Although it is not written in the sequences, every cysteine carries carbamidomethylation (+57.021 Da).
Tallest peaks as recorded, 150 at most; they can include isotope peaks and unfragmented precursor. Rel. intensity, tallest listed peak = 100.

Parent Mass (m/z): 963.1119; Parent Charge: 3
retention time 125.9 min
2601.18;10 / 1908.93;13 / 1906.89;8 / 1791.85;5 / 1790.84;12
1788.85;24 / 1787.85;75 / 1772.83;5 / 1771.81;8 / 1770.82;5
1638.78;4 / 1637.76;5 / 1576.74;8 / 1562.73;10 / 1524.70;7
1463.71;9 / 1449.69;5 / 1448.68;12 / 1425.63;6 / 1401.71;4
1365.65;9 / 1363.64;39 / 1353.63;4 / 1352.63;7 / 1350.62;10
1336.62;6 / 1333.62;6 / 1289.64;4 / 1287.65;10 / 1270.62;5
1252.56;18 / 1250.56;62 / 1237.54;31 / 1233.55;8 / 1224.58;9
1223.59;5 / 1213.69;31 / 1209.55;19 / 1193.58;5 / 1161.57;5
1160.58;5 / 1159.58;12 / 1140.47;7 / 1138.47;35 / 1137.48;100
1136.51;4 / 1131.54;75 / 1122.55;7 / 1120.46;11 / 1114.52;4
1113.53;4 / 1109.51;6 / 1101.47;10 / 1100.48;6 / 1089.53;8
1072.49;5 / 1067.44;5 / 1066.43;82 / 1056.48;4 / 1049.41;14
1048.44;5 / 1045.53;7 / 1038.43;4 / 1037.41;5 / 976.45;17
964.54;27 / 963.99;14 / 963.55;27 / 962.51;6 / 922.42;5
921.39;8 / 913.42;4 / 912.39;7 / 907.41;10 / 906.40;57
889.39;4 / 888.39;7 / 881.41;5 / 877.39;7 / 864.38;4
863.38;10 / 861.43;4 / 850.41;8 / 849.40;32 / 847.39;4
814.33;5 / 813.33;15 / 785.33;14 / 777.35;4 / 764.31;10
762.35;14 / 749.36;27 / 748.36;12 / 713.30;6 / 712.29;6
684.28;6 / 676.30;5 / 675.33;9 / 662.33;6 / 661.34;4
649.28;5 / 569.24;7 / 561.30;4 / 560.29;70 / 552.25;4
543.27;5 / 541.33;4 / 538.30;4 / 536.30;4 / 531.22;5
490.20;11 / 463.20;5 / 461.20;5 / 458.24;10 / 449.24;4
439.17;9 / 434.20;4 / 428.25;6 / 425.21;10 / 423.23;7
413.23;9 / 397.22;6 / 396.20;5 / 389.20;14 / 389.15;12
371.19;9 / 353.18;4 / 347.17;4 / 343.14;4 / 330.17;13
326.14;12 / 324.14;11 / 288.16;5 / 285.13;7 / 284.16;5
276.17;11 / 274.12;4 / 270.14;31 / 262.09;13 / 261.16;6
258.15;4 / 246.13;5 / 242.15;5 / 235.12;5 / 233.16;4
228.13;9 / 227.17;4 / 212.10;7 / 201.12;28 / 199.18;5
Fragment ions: y2+ = 276.17, y3+ = 413.23, y4+ = 560.29, y5+ = 675.33, y6+ = 762.35, y8+ = 906.40, y9+ = 1066.43, y10+ = 1137.48, y10++ = 569.24, y11+ = 1250.56, y12+ = 1363.64, y14+ = 1576.74, y16+ = 1787.85, b3+ = 288.16, b4+ = 389.20, b7+ = 777.35, b9+ = 1100.48, b12+ = 1425.63, b13+ = 1524.70, b14+ = 1637.76, y3-NH3+ = 396.20, y4-NH3+ = 543.27, y8-H2O+ = 888.39, y9-NH3+ = 1049.41, y10-NH3+ = 1120.46, y16-NH3+ = 1770.82, y17-H2O+ = 1906.89, b3-H2O+ = 270.14, b4-H2O+ = 371.19, b5-H2O+ = 531.22, a9+ = 1072.49, int LL-CO = 199.18, int TV = 201.12, int PN = 212.10, int LL = 227.17, int HP = 235.12, int CI-CO = 246.13, int TC = 262.09, int CI = 274.12, int FH = 285.13, int WH = 324.14, int PNN = 326.14, int CID = 389.15, int PNNV = 425.21, int DWH = 439.17, int HPNN = 463.20, int TCID = 490.20, int PNNVL = 538.30, int IDWH = 552.25, y4+ isotope = 561.30, y8-H2O+ isotope = 889.39, y8+ isotope = 907.41, y9+ isotope = 1067.44, y10+ isotope = 1138.47, b14+ isotope = 1638.78, y16-NH3+ isotope = 1771.81, y16-NH3+ 2nd isotope = 1772.83, y16+ isotope = 1788.85
Leading candidate: STVTCIDWHPNNVLLACGSSDFHTR (very high)
Formula: C123H187N37O40S2
Calculated mass: 2886.3177 Da
Backbone bonds with an ion: 16 of 24
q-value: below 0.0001
Precursor neutral mass: 2886.314 Da
Residues whose order the peaks leave open: S1-V3, C5-D7, W8-H9, P10-N11, G18-S19, T24-R25
Looks chimeric with: YSIGGPGYPIGDSGFPGER [z=2] - y4+ = 458.24, y7+ = 749.36, y8+ = 864.38, y11+ = 1131.54, y14+ = 1448.68, y16+ = 1562.73

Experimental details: The sample analysed here came from Schistosoma mansoni. Recorded for this sample: material: male head; time: adult, 45 days after mouse infection; sex: male. Peptides were generated by digestion with trypsin.